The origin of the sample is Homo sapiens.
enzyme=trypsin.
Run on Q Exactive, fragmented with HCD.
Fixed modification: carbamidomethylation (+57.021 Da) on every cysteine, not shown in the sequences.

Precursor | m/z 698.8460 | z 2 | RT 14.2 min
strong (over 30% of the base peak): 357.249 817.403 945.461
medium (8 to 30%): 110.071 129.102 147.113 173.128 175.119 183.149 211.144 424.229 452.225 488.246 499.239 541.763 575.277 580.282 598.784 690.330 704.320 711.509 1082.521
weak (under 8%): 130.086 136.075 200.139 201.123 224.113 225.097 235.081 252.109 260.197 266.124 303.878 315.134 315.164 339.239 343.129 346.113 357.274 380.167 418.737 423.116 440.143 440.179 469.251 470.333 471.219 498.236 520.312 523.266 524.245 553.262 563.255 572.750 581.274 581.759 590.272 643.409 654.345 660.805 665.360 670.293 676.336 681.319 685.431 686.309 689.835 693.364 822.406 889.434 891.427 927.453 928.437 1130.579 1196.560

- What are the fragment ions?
  110.071 immonium H, 173.128 a2, 175.119 y1, 201.123 b2, 224.113 int(NH-CO), 252.109 int(NH), 266.124 int(HQ), 315.164 b3, 380.167 int(NHQ), 424.229 a4, 452.225 b4, 471.219 y4-NH3, 488.246 y4, 541.763 y9 2+, 563.255 b5-NH3, 575.277 y5, 580.282 b5, 590.272 y10-NH3 2+, 598.784 y10 2+, 676.336 b6-NH3, 686.309 y6-H2O, 689.835 precursor-H2O 2+, 690.330 precursor-NH3 2+, 693.364 b6, 704.320 y6, 817.403 y7, 822.406 b7, 891.427 b8-H2O, 927.453 y8-H2O, 928.437 y8-NH3, 945.461 y8, 1082.521 y9, 1196.560 y10

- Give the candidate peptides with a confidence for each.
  {"SINHQIESPSER": "99%"}

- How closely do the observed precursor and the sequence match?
  Calculated m/z: 698.8444; error: +2.3 ppm.

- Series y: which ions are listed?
  y1, y4, y5, y6, y7, y8, y9 and y10.